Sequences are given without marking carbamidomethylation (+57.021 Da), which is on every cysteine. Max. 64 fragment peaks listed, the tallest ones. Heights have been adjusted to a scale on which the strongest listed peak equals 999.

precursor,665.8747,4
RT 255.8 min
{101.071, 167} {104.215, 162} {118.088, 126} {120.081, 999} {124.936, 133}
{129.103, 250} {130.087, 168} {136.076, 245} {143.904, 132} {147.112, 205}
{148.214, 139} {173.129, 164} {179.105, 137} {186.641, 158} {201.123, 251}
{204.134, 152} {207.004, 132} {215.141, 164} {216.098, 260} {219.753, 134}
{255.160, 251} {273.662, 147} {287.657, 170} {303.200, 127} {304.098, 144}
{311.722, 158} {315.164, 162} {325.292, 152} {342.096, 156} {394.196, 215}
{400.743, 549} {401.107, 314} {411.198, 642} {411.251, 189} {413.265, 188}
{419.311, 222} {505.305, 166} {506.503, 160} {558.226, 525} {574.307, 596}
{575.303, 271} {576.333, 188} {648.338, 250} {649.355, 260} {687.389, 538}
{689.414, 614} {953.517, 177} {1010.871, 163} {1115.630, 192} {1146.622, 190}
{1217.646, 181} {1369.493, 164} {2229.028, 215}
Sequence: RAAFQIISQVISEATEQVLATTVGK
Match probability: 90%
Formula: C117H198N32O38; Cleavages seen: 10 of 24; Taxon: Homo sapiens; Observed mass: 2659.470 Da
Explained peaks:
| m/z | ion |
|---|---|
| 101.071 | Q immonium |
| 120.081 | F immonium |
| 129.103 | y(1)-H2O |
| 130.087 | y(1)-NH3 |
| 147.112 | y(1) |
| 204.134 | y(2) |
| 287.657 | b(5) 2+ |
| 303.200 | y(3) |
| 315.164 | internal SQV |
| 400.743 | b(7) 2+ |
| 505.305 | y(5) |
| 574.307 | b(5) |
| 576.333 | y(6) |
| 649.355 | b(12)-NH3 2+ |
| 687.389 | b(6) |
| 689.414 | y(7) |
| 1146.622 | y(11) |

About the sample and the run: The sample originates from Homo sapiens. Conditions of this sample: material: cell line; strain: TOV112DR. For digestion, trypsin was used. The peptide ions were fragmented by HCD.